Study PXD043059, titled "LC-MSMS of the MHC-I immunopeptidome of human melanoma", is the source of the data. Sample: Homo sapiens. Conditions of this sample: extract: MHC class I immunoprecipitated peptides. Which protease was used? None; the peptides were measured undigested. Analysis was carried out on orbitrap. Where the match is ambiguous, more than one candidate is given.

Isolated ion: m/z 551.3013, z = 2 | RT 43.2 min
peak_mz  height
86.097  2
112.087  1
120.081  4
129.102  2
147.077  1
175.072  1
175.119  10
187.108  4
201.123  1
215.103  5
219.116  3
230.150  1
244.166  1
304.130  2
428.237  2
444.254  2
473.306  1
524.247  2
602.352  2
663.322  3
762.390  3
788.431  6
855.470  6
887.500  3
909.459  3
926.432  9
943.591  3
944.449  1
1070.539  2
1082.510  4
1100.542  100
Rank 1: DVVWETKPK (prob. 0.90)
Modifications: none; Elemental formula: C51H80N12O15; Theoretical neutral mass: 1100.5866 Da; Share of listed intensity explained: 14%; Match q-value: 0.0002; Protein: Intermembrane lipid transfer protein VPS13A (VPS13A, Q96RL7); Stretches of unproven order: D1-V2, T6-K7, P8-K9
Peak assignments: 788.431: y6, 215.103: b2, 187.108: a2, 887.500: y7, 602.352: y5, 129.102: y1-H2O, 444.254: y7²⁺, 473.306: y4, 244.166: y2